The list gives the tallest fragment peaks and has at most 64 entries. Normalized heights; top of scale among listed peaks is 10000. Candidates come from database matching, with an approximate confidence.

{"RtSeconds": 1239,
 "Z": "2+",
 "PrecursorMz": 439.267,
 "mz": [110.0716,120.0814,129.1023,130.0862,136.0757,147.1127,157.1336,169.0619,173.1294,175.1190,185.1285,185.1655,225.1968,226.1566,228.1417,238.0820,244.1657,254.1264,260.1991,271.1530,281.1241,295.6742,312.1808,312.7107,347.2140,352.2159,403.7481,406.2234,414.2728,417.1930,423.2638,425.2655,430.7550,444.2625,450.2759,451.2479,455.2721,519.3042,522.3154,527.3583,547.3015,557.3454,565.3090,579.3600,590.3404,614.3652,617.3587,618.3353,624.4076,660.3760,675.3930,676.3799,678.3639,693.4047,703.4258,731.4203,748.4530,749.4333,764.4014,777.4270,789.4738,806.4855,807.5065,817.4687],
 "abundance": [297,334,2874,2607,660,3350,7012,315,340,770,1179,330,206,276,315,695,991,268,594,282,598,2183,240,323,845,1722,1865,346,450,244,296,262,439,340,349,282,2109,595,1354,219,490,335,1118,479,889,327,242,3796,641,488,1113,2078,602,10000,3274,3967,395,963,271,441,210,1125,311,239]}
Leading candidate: AINRYLK, 0.99
Modifications: none
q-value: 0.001
Organism: Akkermansia muciniphila
Measured neutral mass: 876.519 Da
Termini: one end was not made by the enzyme
Order not shown by the fragments: none
Fragment ions: 147.11 is y1, 260.20 is y2, 423.26 is y3, 579.36 is y4, 693.40 is y5, 806.49 is y6, 403.75 is y6++, 185.13 is b2, 455.27 is b4, 228.14 is b4++, 618.34 is b5, 731.42 is b6, 129.10 is y1-H2O, 130.09 is y1-NH3, 676.38 is y5-NH3, 157.13 is a2, 590.34 is a5, 703.43 is a6, 430.76 is precursor-NH3++, 271.15 is internal NR, 547.30 is internal INRY, 136.08 is Imm-Y

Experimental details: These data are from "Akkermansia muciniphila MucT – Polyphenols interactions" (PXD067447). Origin (species): Akkermansia muciniphila ATCC BAA-835. Sample details: strain: MucT (ATCC BAA-835); material: cells; medium: basal medium; treatment: vehicle control; time: 21 h. Peptides were generated by digestion with trypsin. The spectra come from Orbitrap Exploris 480, and fragmentation was by HCD.